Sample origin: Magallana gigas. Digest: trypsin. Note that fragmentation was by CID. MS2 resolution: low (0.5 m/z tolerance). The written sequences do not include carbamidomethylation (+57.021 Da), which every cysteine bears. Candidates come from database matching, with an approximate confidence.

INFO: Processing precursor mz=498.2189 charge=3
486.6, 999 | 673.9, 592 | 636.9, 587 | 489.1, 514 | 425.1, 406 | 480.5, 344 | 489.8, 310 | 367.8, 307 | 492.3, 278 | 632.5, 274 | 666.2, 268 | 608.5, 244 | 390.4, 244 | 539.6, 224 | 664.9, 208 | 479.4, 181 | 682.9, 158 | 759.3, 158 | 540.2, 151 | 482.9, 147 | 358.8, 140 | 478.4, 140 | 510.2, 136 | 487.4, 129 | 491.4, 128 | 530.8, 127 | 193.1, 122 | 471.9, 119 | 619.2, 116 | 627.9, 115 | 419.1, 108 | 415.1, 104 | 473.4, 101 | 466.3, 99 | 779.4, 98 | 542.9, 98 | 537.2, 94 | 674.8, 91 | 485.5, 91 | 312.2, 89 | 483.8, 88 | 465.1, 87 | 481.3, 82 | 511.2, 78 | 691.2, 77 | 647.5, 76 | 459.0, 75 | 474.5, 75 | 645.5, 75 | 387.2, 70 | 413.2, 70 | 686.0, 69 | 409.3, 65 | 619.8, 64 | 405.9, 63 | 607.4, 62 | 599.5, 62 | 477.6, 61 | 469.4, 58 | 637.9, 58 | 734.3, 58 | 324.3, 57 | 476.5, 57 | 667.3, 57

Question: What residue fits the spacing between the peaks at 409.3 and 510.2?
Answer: The interval measures 100.9 and matches threonine (T), residue mass 101.0.

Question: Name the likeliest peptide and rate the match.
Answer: GYGHGGTESHTFDK 99%

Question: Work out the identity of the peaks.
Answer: 409.3 = y3; 510.2 = y4; 647.5 = y5; 324.3 = y5²⁺; 734.3 = y6; 367.8 = y6²⁺; 482.9 = y8²⁺; 539.6 = y10²⁺; 608.5 = y11²⁺; 636.9 = y12²⁺; 425.1 = y12³⁺; 479.4 = y13³⁺; 415.1 = b4; 759.3 = b8; 542.9 = b11²⁺; 673.9 = b13²⁺; 193.1 = a2; 387.2 = a4

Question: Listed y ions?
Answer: y3, y4, y5, y6, y8, y10, y11, y12 and y13.

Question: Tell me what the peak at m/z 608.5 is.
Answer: Ion y11²⁺ is the peak at m/z 608.5: the last 11 residues (HGGTESHTFDK), charge 2+.

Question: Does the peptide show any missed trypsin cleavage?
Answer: None were missed.

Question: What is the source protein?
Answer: Cysteine-rich protein 1 (CGI_10005388, K1PPH8), residues 65 to 78.